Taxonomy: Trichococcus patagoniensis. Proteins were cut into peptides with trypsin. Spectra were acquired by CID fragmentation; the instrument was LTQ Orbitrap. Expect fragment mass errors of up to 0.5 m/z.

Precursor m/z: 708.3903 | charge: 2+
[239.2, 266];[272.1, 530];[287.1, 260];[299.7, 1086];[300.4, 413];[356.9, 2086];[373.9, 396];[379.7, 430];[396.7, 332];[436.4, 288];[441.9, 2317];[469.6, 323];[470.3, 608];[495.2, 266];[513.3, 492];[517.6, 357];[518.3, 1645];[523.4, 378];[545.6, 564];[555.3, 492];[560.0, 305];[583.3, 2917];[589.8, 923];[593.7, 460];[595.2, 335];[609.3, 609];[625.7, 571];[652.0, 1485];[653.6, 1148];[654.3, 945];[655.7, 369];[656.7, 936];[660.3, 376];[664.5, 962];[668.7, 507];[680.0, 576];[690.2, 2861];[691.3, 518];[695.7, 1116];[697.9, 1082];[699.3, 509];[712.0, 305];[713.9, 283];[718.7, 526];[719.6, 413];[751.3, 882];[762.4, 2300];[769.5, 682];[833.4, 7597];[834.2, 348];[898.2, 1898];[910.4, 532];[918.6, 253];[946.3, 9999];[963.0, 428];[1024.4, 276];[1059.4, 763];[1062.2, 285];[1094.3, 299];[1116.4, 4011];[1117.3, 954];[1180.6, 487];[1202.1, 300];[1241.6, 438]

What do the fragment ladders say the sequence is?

In neutral form, the 2+ precursor at m/z 708.3903 has a mass of 1414.766 Da.

y series, read from the C-terminus, starting from water plus a proton (19.018):
y? 518.3: +499.3 = an unread stretch
y? 762.4: +244.1 = a gap, perhaps D + E, or F + P, or L/I + M, or M(+15.99) + P
y? 833.4: +71.0 = A
y? 946.3: +112.9 = L/I
y? 1059.4: +113.1 = L/I
y? 1116.4: +57.0 = G
From the end of the y ladder to the whole peptide (MH+): 299.4 = a gap, perhaps L/I + W

For the b series, read from the N-terminus and start from a proton (1.007):
b? 356.9: +355.9 = an unread stretch
b? 470.3: +113.4 = L/I
b? 583.3: +113.0 = L/I
b? 654.3: +71.0 = A
b? 769.5: +115.2 = D
b? 898.2: +128.7 = E
b? 1094.3: +196.1 = a gap, perhaps P + V
b? 1241.6: +147.3 = F
Remaining mass between the last b ion and MH+ - H2O: 156.2 = R

Sequence with mass gaps: {299.4}GLLADE{196.1}FR. Leu and Ile weigh the same, so both are written L.

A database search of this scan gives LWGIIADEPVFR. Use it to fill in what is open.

299.4: LW, 299.163 by calculation
196.1: PV, 196.121 by calculation
Calculated mass 1414.761 Da; observed 1414.766 Da.

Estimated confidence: 99%
Peak identities: a(2) = 272.1, b(3) = 356.9, b(4) = 470.3, y(4) = 518.3, a(5) = 555.3, b(5) = 583.3, y(11)++ = 652.0, b(6) = 654.3, p-H2O++ = 699.3, b(7)-H2O = 751.3, y(6) = 762.4, b(7) = 769.5, y(7) = 833.4, b(8) = 898.2, y(8) = 946.3, y(9) = 1059.4, b(10) = 1094.3, y(10) = 1116.4, y(10) isotope = 1117.3, b(11) = 1241.6